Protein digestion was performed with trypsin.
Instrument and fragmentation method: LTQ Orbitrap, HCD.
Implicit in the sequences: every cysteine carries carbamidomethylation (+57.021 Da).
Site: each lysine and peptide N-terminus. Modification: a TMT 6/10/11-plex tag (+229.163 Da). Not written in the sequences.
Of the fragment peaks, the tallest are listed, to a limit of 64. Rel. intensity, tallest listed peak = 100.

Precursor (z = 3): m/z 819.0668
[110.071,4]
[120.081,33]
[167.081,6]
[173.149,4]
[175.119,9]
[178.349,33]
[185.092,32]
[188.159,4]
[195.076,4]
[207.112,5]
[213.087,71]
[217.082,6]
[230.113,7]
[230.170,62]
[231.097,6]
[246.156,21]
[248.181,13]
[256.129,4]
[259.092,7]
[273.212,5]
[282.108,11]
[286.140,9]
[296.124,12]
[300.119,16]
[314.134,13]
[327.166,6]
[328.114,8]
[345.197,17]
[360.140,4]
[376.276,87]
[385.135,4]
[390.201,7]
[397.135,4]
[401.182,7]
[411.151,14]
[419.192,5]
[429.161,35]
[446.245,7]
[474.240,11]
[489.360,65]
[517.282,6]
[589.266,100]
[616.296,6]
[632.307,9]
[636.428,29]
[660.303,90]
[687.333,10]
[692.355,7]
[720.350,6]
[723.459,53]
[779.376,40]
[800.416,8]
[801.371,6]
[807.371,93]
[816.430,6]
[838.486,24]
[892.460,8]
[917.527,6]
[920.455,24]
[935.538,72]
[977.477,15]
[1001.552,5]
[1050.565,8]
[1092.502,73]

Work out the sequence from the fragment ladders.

With m/z 819.0668 and charge 3+, the precursor has a neutral mass of 2454.179 Da.

Reading from the C-terminal end, the y series starts at water plus a proton (19.018):
y1 376.276: +357.258 = K(+229.16)
y2 489.360: +113.084 = L/I
y3 636.428: +147.068 = F
y4 723.459: +87.031 = S
y5 838.486: +115.027 = D
y6 935.538: +97.052 = P
y7 1050.565: +115.027 = D
Beyond the last y ion, up to the whole peptide (MH+): 1404.62 = an unread stretch

b series, read from the N-terminus, starting from a proton (1.007):
b1 345.197: +344.190 = D with the terminal +229.16
b2 474.240: +129.043 = E
b3 589.266: +115.026 = D
b4 660.303: +71.037 = A
b5 807.371: +147.068 = F
b6 920.455: +113.084 = L/I
b7 977.477: +57.022 = G
b8 1092.502: +115.025 = D

The complement of y 1050.565 lies 313.13 from b 1092.502: an unread stretch

What the steps support is DEDAFLGD{313.13}DPDSFLK; they leave the rest open. Mass does not tell L from I, so L stands for either.

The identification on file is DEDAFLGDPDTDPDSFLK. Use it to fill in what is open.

PDT accounts for the 313.13 gap (calc. 313.127).
The whole peptide comes to 2454.184 Da, against 2454.179 measured.

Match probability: 0.99
Explained peaks: 589.27 (b3), 807.37 (b5), 660.30 (b4), 376.28 (y1), 1092.50 (b8), 935.54 (y6), 213.09 (DP internal), 489.36 (y2), 230.17 (cleaved tag), 723.46 (y4), 779.38 (a5), 429.16 (DPDT internal), 120.08 (immonium F), 185.09 (DP-CO internal), 636.43 (y3), 920.46 (b6), 838.49 (y5), 345.20 (b1), 300.12 (PDS internal), 977.48 (b7), 314.13 (PDT internal), 296.12 (PDT-H2O internal), 474.24 (b2), 282.11 (PDS-H2O internal), 632.31 (a4), 286.14 (LGD internal), 1050.57 (y7), 892.46 (a6), 328.11 (DPD internal), 446.25 (a2), 917.53 (y6-H2O), 217.08 (DT internal), 385.14 (GDPD internal)